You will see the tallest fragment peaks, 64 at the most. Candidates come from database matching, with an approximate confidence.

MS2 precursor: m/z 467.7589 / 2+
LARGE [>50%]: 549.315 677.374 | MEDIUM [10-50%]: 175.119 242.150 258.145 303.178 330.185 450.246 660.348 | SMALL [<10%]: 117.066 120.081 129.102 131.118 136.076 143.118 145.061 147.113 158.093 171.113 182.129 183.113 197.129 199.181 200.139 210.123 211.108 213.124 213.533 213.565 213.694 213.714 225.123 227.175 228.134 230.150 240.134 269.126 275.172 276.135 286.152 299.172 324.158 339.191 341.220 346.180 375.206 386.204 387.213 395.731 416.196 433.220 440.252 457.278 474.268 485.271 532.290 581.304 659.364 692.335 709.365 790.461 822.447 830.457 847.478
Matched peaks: y1 = 175.119; y2 = 303.178; y3 = 450.246; y4 = 549.315; y5 = 677.374; y5^2 = 339.191; y6 = 790.461; y6^2 = 395.731; y7 = 847.478; b2 = 145.061; b3 = 258.145; b4 = 386.204; b5 = 485.271; y1-NH3 = 158.093; y2-NH3 = 286.152; y3-NH3 = 433.220; y4-NH3 = 532.290; y5-NH3 = 660.348; y7-NH3 = 830.457; b3-H2O = 240.134; a2 = 117.066; a3 = 230.150; a5 = 457.278; internal GI-CO = 143.118; internal GI = 171.113; internal QV-CO = 200.139; internal QV = 228.134; internal IQ = 242.150; internal FQ = 276.135; internal GIQ = 299.172; internal IQV = 341.220; internal QVF = 375.206; immonium F = 120.081
Potential peptides:
  SGIQVFQR	99%
PTMs: none | Molecular formula: C41H67N13O12 | Share of listed intensity explained: 79% | Bonds covered: 7 of 7 | Organism: Danio rerio

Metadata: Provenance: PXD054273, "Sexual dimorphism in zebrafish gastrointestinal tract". Biological source: Danio rerio. Experimental condition: material: gastrointestinal tract. The protease here was trypsin. Setup: Q Exactive HF, HCD.